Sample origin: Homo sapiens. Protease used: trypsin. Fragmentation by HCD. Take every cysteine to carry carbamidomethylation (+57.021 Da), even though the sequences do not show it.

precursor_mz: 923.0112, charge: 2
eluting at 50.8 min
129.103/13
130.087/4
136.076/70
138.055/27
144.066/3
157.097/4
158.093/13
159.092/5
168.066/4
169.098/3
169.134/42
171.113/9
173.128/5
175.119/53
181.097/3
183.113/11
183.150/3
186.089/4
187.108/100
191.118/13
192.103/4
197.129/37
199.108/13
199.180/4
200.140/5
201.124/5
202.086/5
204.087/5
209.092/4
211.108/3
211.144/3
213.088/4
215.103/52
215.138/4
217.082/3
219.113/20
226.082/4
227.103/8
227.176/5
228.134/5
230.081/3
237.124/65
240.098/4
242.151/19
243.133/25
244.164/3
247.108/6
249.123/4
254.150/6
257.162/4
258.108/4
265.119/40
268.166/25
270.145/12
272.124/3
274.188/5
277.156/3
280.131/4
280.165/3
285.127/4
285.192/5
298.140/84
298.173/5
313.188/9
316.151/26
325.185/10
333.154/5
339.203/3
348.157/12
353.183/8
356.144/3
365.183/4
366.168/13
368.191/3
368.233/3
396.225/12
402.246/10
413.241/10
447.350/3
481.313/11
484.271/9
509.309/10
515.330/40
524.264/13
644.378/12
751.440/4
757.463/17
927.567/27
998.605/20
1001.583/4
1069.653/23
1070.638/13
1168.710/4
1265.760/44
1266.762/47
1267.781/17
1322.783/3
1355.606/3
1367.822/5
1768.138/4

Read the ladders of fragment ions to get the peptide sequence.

Precursor record: m/z 923.0112 | charge 2+ | neutral mass 1844.008 Da.

y ladder, read from the C-terminal end, beginning with water plus a proton (19.018):
y1 175.119: +156.101 = R
y2 274.188: +99.069 = V
y3 402.246: +128.058 = Q
y4 515.330: +113.084 = L/I
y5 644.378: +129.048 = E
y6 757.463: +113.085 = L/I
y8 927.567: +170.104 = possibly A + V, or G + L/I
y9 998.605: +71.038 = A
y10 1069.653: +71.048 = A
y11 1168.710: +99.057 = V
y12 1265.760: +97.050 = P
The gap from the last y ion to the whole peptide (MH+) is 579.26, which corresponds to a gap (residues unknown)

Beginning at a proton (1.007), read the b ions from the N-terminus:
b2 215.103: +214.096 = possibly D + V
b3 316.151: +101.048 = T

Joining the ladders at b 316.151 and y 1265.760: 264.11 = possibly T + Y

That gives {214.096}T{264.11}PVAA{170.104}LELQVR; these steps do not settle the rest. L stands for leucine or isoleucine, which have the same mass.

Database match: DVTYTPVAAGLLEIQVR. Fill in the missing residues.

214.096 = DV (calculated 214.095)
264.11 = YT (calculated 264.111)
170.104 = GL (calculated 170.106)
Peptide mass: 1844.004 Da (calculated).

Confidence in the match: 99%
Fragment annotation:
175.119,y(1)
274.188,y(2)
402.246,y(3)
515.330,y(4)
644.378,y(5)
757.463,y(6)
927.567,y(8)
998.605,y(9)
1069.653,y(10)
1168.710,y(11)
1265.760,y(12)
215.103,b(2)
316.151,b(3)
158.093,y(1)-17
257.162,y(2)-17
298.140,b(3)-18
187.108,a(2)
169.134,int(PV-28)
171.113,int(VA)
173.128,int(VT-28)
181.097,int(TP-18)
183.113,int(VT-18)
197.129,int(PV)
199.108,int(TP)
199.180,int(LL-28)
200.140,int(QV-28)
201.124,int(VT)
215.138,int(LE-28)
227.176,int(LL)
228.134,int(QV)
237.124,int(TY-28)
242.151,int(IQ)
243.133,int(LE)
247.108,int(TY-18)
265.119,int(TY)
268.166,int(PVA)
313.188,int(AAGL)
339.203,int(PVAA)
348.157,int(TYT-18)
366.168,int(TYT)
396.225,int(PVAAG)
413.241,int(GLLE)
509.309,int(PVAAGL)
136.076,immonium Y
1266.762,y(12)+i